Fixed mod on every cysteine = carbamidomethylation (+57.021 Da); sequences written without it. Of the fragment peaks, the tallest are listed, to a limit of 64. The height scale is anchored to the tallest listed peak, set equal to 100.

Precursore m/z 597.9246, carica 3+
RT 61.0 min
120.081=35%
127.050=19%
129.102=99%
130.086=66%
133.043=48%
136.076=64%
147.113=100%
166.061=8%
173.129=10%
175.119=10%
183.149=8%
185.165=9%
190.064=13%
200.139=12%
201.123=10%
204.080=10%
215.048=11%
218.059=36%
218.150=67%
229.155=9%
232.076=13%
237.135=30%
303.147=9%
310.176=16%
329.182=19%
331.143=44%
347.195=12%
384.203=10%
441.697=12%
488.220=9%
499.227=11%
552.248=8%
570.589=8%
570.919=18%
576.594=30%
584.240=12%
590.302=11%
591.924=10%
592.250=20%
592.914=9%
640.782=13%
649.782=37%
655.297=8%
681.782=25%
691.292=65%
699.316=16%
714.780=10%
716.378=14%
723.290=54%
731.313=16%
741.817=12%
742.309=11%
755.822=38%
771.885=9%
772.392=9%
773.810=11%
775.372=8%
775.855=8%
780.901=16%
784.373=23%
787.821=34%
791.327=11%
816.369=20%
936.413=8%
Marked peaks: 147.113 y1 +K, 218.150 y2 +A, 347.195 y3 +E, 681.782 y11(2+), 731.313 y12(2+) +V, 816.369 y14(2+) +GL, 218.059 b2 +CG, 331.143 b3 +L, 129.102 y1-H2O, 130.086 y1-NH3, 200.139 y2-H2O, 201.123 y2-NH3, 329.182 y3-H2O, 649.782 y11-CH4SO(2+), 699.316 y12-CH4SO(2+), 784.373 y14-CH4SO(2+), 133.043 a1, 190.064 a2, 303.147 a3, 576.594 parent-CH4SO(3+), 591.924 parent-H2O(3+), 592.250 parent-NH3(3+), 136.076 imm. Y
Candidate peptides:
- CGLVPVM[Oxidation]VEQYDEAK with a calcium ion in place of two protons (+37.947 Da); the site is not settled (0.85)
- something else (0.15)
Neutral mass: 1790.752 Da

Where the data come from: The sample material stems from Dicentrarchus labrax. Conditions of this sample: material: blood serum. The enzyme used for digestion was trypsin. The mass spectrometer was Orbitrap Exploris 480.